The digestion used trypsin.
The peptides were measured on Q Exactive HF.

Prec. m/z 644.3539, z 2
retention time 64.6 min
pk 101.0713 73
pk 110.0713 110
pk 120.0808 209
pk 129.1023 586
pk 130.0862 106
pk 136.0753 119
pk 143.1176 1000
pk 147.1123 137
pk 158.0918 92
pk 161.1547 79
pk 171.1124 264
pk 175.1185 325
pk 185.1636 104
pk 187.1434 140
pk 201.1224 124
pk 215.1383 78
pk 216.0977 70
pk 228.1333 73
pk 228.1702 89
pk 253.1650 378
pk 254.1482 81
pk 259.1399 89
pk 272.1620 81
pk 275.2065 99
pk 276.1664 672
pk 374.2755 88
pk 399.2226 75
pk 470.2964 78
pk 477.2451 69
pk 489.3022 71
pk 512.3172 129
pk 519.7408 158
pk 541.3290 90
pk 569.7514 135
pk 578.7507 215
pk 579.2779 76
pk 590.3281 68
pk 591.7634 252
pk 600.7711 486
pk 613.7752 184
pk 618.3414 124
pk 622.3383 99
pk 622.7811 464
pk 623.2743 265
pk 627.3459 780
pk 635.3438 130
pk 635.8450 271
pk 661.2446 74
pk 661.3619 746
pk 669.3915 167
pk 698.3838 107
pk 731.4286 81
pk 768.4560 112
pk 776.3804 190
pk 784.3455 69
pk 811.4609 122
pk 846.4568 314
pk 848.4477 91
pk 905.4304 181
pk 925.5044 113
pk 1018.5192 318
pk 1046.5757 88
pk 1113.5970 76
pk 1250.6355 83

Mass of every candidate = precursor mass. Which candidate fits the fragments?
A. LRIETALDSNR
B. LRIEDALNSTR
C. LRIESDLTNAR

It's B: LRIEDALNSTR. Counting the matched b and y ions gives 6 for A, 14 for B and 6 for C.

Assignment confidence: near certain, 99%
Fragment ions: 175.12 -> y1, 276.17 -> y2, 477.25 -> y4, 590.33 -> y5, 661.36 -> y6, 776.38 -> y7, 905.43 -> y8, 1018.52 -> y9, 512.32 -> b4, 627.35 -> b5, 698.38 -> b6, 811.46 -> b7, 925.50 -> b8, 1113.60 -> b10, 158.09 -> y1-NH3, 259.14 -> y2-NH3, 253.17 -> b2-NH3, 635.34 -> precursor-H2O++, 635.85 -> precursor-NH3++